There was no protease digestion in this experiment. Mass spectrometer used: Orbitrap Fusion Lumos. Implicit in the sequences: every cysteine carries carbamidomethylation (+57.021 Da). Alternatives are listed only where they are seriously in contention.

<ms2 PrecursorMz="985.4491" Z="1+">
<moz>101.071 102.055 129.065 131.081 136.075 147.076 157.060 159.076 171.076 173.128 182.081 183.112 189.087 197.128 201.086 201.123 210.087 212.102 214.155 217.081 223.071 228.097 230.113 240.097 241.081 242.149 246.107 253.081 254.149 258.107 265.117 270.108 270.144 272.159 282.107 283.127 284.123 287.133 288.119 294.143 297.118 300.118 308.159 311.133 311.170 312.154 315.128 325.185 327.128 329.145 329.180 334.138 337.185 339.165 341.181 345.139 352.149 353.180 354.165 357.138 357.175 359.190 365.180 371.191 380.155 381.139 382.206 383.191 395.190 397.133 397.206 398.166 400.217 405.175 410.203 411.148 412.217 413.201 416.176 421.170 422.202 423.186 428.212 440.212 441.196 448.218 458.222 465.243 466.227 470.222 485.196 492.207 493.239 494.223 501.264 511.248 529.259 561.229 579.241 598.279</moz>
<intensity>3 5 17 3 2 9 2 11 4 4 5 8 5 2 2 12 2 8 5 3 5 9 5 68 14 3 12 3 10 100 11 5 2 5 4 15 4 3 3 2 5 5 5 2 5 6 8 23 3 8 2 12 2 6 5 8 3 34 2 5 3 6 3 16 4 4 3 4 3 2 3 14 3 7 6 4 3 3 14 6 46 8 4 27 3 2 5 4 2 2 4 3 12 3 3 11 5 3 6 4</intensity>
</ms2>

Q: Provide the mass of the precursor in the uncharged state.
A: 984.442 Da. Working: subtract the proton mass 1.00728 from the m/z, then multiply by 1.

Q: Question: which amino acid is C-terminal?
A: Y, tyrosine.

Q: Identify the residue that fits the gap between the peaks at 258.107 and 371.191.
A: The observed gap, 113.084, agrees with the residue mass of leucine or isoleucine (L/I), 113.084.

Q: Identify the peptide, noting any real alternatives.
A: EQISASSTY (0.99)

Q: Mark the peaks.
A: 182.081 y1+ | 283.127 y2+ | 258.107 b2+ | 371.191 b3+ | 458.222 b4+ | 529.259 b5+ | 265.117 y2-H2O+ | 352.149 y3-H2O+ | 440.212 b4-H2O+ | 441.196 b4-NH3+ | 511.248 b5-H2O+ | 598.279 b6-H2O+ | 102.055 a1+ | 230.113 a2+ | 501.264 a5+ | 228.097 int(SAS-H2O) | 246.107 int(SAS) | 254.149 int(ISA-H2O) | 272.159 int(ISA) | 311.170 int(QIS-H2O) | 329.180 int(QIS) | 359.190 int(ISAS) | 400.217 int(QISA) | 101.071 Imm-Q | 136.075 Imm-Y

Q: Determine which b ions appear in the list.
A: b2, b3, b4 and b5.

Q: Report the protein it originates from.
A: Neuropilin-2 (NRP2, O60462, Homo sapiens), residues 291 to 299.

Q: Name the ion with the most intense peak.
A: m/z 258.107, ion b2+, the first 2 residues (EQ), charge 1+.

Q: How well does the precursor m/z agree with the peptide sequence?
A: Theoretical m/z = 985.4473, thus error = +1.8 ppm.